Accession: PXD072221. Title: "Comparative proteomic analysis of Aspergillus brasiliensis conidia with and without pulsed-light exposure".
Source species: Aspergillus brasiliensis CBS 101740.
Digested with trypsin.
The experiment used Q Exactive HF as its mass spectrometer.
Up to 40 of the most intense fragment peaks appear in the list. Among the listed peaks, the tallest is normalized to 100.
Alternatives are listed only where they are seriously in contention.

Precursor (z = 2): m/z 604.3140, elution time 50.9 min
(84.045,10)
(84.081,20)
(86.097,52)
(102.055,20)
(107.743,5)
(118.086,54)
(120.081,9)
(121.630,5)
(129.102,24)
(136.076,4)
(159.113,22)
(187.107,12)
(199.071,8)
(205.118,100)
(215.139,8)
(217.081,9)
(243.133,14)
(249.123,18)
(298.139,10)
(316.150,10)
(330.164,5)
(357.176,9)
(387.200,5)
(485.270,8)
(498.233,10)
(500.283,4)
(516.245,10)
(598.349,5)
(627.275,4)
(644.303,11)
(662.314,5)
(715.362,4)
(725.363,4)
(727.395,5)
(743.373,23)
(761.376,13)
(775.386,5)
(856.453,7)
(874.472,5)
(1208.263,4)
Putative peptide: EFKEQVLESV (prob. 0.99)
Mods: none
Monoisotopic mass: 1206.6132 Da
Precursor error: +0.2 ppm
Bonds covered: 5 of 9
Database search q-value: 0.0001
Precursor neutral mass: 1206.613 Da
Residues whose order the peaks leave open: E1-Q5
Annotation: [(205.12, "y2"), (118.09, "y1"), (86.10, "immonium L/I"), (743.37, "b6-H2O"), (102.06, "a1"), (84.08, "immonium K-NH3"), (249.12, "a2"), (243.13, "internal LE"), (761.38, "b6"), (187.11, "y2-H2O"), (644.30, "b5-H2O"), (84.05, "immonium E-H2O"), (316.15, "y3-H2O"), (516.25, "b4-H2O"), (357.18, "internal EQV"), (217.08, "internal ES"), (120.08, "immonium F"), (199.07, "internal ES-H2O"), (215.14, "internal LE-CO"), (485.27, "internal KEQV"), (856.45, "b7-H2O"), (874.47, "b7"), (387.20, "b3-H2O"), (662.31, "b5"), (330.16, "internal LES")]